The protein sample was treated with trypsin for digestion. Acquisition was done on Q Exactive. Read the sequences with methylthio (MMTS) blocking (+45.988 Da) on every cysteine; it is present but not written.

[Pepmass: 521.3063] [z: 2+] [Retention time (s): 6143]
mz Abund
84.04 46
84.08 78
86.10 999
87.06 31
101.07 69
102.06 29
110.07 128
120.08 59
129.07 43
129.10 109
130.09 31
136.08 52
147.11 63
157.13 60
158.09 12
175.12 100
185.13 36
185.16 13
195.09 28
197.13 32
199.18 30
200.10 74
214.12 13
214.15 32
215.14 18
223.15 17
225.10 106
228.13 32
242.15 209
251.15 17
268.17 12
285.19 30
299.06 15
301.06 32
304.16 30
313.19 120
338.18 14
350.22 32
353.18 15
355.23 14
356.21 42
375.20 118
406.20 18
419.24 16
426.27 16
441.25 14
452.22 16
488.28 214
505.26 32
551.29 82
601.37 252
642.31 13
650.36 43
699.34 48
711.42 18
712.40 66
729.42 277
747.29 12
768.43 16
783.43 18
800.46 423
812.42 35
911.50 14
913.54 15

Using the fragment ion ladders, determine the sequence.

The precursor m/z of 521.3063 at charge 2+ translates to a neutral mass of 1040.598 Da.

y-ion series, C-terminus onward, starting at 19.018 (water plus a proton):
y1 175.12: +156.10 = R
y2 304.16: +129.04 = E
y3 375.20: +71.04 = A
y4 488.28: +113.08 = L/I
y5 601.37: +113.09 = L/I
y6 729.42: +128.05 = Q
y7 800.46: +71.04 = A
y8 913.54: +113.08 = L/I
From the end of the y ladder to the whole peptide (MH+): 128.07 = a gap consistent with Q, or A + G

From the N-terminus, the b series, with one proton (1.007) as its origin:
b ion 129.07: +128.06 = a gap consistent with Q, or A + G
b ion 242.15: +113.08 = L/I
b ion 313.19: +71.04 = A
b ion 441.25: +128.06 = Q

The steps fix (128.06 Da)LAQLLAER, where a mass stands for residues that they leave open. L = Leu or Ile.

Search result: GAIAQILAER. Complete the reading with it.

- GA: calculated 128.059, observed 128.06
Total: 1040.598 Da calculated, 1040.598 Da from the precursor.

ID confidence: 0.99
Peak labels: 84.04 is immonium E-H2O | 86.10 is immonium L/I | 101.07 is a2 | 102.06 is immonium E | 129.07 is b2 | 157.13 is int(AI-CO) | 158.09 is y1-NH3 | 175.12 is y1 | 185.13 is int(AI) | 200.10 is int(AQ) | 214.15 is a3 | 242.15 is b3 | 285.19 is a4 | 304.16 is y2 | 313.19 is b4 | 355.23 is int(QIL) | 356.21 is y6-H2O++ | 375.20 is y3 | 426.27 is int(IAQI) | 441.25 is b5 | 488.28 is y4 | 601.37 is y5 | 711.42 is y6-H2O | 712.40 is y6-NH3 | 729.42 is y6 | 783.43 is y7-NH3 | 800.46 is y7 | 913.54 is y8